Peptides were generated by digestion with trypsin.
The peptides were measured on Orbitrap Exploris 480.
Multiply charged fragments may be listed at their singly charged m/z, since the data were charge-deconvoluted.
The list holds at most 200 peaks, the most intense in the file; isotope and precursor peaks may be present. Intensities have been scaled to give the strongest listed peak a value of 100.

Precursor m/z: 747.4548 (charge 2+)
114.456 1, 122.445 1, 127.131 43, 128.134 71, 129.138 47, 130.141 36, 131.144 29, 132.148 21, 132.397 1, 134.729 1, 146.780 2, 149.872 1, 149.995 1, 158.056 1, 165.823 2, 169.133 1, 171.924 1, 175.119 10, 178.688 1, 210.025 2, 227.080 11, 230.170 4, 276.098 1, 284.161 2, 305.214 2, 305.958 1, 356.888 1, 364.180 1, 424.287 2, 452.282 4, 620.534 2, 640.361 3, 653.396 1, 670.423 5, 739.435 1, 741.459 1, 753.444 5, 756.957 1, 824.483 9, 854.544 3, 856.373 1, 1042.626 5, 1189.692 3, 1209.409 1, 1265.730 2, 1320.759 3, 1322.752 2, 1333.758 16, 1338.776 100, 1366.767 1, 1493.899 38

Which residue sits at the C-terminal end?
Arginine (R)

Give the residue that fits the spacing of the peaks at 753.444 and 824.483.
The gap equals 71.039 and corresponds to alanine (A), which has a residue mass of 71.037.

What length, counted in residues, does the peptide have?
Number of residues: 11.

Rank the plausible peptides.
[TMTpro]-FSTIAPVSVLR
Confidence: firm, 99%

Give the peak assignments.
128.134: reporter ion; 129.138: reporter ion; 127.131: reporter ion; 1493.899: parent; 130.141: reporter ion; 131.144: reporter ion; 132.148: reporter ion; 175.119: y1; 824.483: b5; 753.444: b4; 1042.626: y10; 670.423: y6; 452.282: b1; 640.361: b3; 854.544: y8; 305.214: tag ion; 424.287: a1; 741.459: y7; 653.396: y6-NH3

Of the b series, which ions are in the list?
b1, b3, b4 and b5.